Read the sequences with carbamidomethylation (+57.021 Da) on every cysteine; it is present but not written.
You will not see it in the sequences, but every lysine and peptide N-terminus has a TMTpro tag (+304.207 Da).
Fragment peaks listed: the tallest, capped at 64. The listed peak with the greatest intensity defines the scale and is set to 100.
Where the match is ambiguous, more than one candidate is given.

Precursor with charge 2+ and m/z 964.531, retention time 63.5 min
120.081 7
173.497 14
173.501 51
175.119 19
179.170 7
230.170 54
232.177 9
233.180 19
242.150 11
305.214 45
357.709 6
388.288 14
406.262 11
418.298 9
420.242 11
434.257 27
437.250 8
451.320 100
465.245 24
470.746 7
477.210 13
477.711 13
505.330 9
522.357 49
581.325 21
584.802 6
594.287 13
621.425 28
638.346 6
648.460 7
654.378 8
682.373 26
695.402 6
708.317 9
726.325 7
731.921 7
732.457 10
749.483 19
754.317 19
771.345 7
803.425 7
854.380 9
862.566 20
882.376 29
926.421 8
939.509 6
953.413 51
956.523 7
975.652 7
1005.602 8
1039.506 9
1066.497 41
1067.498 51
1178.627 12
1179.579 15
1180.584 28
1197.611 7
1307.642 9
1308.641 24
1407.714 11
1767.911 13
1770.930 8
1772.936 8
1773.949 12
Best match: CECQALLQVAK, 99%
Modified residues: only the fixed ones
Calculated monoisotopic mass: 1927.0516 Da
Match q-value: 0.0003
From protein: cGMP-dependent 3',5'-cyclic phosphodiesterase (Pde2a, Q01062)
Organism: Rattus norvegicus
Neutral mass: 1927.047 Da
Fragment matches: 451.320 y1 | 522.357 y2 | 621.425 y3 | 749.483 y4 | 862.566 y5 | 975.652 y6 | 465.245 b1 | 594.287 b2 | 754.317 b3 | 882.376 b4 | 953.413 b5 | 1066.497 b6 | 1179.579 b7 | 1307.642 b8 | 505.330 y2-NH3 | 732.457 y4-NH3 | 437.250 a1 | 726.325 a3 | 854.380 a4 | 242.150 int. LQ | 305.214 whole tag | 1067.498 b6 isotope

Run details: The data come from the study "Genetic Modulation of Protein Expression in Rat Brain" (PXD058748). The sample was taken from Rattus norvegicus. Experimental condition: material: whole brain. The digestion used trypsin. Fragmentation by HCD; spectra measured on Orbitrap Fusion.